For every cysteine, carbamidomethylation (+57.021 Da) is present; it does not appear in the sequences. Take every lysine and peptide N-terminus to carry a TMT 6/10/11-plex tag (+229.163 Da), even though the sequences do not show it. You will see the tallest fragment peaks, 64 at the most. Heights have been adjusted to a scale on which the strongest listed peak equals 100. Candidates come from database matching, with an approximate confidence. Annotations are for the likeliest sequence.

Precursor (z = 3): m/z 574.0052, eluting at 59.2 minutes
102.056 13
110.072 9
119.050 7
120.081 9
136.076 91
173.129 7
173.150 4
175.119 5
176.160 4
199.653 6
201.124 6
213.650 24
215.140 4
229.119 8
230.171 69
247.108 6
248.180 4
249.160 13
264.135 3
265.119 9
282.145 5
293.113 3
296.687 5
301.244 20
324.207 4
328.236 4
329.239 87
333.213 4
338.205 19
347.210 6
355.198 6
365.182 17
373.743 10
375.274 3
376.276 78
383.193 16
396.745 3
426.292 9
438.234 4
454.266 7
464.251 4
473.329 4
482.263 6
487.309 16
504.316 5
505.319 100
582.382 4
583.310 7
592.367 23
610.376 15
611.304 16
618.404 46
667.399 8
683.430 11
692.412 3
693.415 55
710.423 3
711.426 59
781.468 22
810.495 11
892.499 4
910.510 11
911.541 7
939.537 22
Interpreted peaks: y1 +K (376.276) | y2 +E (505.319) | y3 +L (618.404) | y4 +Y (781.468) | y5 +E (910.510) | b1 +V (329.239) | b2 +P (426.292) | b4 +PS (610.376) | b5 +T (711.426) | b6 +V (810.495) | b7 +E (939.537) | y2-H2O (487.309) | y5-H2O (892.499) | b4-H2O (592.367) | b5-H2O (693.415) | a1 (301.244) | a4 (582.382) | a5 (683.430) | a7 (911.541) | internal TV-CO (173.129) | internal TV (201.124) | internal VE (229.119) | internal PPS-H2O (264.135) | internal EY-CO (265.119) | internal PPS (282.145) | internal EY (293.113) | internal PPST (383.193) | internal PPSTV (482.263) | internal PPSTVE (611.304) | immonium E (102.056) | immonium Y (136.076) | whole tag (230.171)
Proposed peptide: VPPSTVEYLEK - confident
Formula: C74[13C]8H132N14[15N]2O23
Theoretical neutral mass: 1718.9860 Da
Precursor mass error: +4.5 ppm
Backbone bonds with an ion: 9 of 10
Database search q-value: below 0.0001
Protein match: Mth938 domain-containing protein (Aamdc, Q8R0P4)
Protein positions: 77-87
Precursor neutral mass: 1718.994 Da

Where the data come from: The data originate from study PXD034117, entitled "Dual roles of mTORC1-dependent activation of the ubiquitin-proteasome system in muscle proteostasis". Species sampled: Mus musculus. Peptides were produced with trypsin as the protease. Measured on Q Exactive HF.